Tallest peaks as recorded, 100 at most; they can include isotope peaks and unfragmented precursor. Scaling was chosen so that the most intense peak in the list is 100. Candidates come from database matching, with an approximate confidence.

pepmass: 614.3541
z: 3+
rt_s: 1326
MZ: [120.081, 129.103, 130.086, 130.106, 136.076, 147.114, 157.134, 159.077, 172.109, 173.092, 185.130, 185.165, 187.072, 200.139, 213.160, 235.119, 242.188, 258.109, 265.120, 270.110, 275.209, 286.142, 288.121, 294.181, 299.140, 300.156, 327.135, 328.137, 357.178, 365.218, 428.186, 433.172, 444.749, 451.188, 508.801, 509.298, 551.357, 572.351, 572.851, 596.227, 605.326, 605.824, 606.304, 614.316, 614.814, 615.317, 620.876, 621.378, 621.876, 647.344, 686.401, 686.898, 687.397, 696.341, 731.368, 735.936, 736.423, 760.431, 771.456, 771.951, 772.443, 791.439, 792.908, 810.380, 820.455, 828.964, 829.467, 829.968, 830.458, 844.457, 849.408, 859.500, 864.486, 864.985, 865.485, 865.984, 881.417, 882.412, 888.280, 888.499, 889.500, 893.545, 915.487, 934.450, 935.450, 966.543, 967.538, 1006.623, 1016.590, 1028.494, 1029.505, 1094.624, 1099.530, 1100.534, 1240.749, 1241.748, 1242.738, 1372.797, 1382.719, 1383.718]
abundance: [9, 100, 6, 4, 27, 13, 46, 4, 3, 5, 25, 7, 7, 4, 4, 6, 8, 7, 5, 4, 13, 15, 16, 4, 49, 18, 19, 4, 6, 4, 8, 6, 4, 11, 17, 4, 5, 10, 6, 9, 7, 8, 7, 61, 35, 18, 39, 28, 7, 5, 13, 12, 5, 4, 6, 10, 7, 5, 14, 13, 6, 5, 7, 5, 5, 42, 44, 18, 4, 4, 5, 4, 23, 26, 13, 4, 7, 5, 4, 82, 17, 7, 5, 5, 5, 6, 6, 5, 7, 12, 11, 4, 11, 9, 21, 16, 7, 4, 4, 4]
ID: LADAVMPHLKVDYIKK [99%]
Modifications: none; Elemental formula: C85H141N21O22S; Calculated mass: 1840.0281 Da; Error: +6.7 ppm; Explained intensity: 51%; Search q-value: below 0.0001; Measured neutral mass: 1840.040 Da
Ion assignments: 147.114: y1, 275.209: y2, 551.357: y4, 893.545: y7, 1006.623: y8, 572.351: y9^2+, 1240.749: y10, 620.876: y10^2+, 686.401: y11^2+, 735.936: y12^2+, 771.456: y13^2+, 828.964: y14^2+, 864.486: y15^2+, 185.130: b2, 300.156: b3, 129.103: y1-H2O, 130.086: y1-NH3, 820.455: y14-NH3^2+, 157.134: a2, 258.109: int ADA, 286.142: int DAV, 357.178: int ADAV, 136.076: Imm-Y, 130.106: y1-H2O 13C, 572.851: y9^2+ 13C, 621.378: y10^2+ 13C, 621.876: y10^2+ 13C2, 686.898: y11^2+ 13C, 687.397: y11^2+ 13C2, 771.951: y13^2+ 13C, 829.467: y14^2+ 13C, 829.968: y14^2+ 13C2, 864.985: y15^2+ 13C, 865.485: y15^2+ 13C2, 865.984: y15^2+ 13C3, 1241.748: y10 13C

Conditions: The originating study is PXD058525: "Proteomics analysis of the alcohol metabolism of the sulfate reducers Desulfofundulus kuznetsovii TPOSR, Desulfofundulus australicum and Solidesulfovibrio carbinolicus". Sample conditions: material: cells; genotype: wild type; treatment: electron donor: ethanol; dose: 20 mM; medium: sulfate basal medium with cobalt and vitamin B12; time: mid-exponential phase. Proteolysis was carried out with trypsin. The mass spectrometer used was Orbitrap Exploris 480, with HCD as the fragmentation method.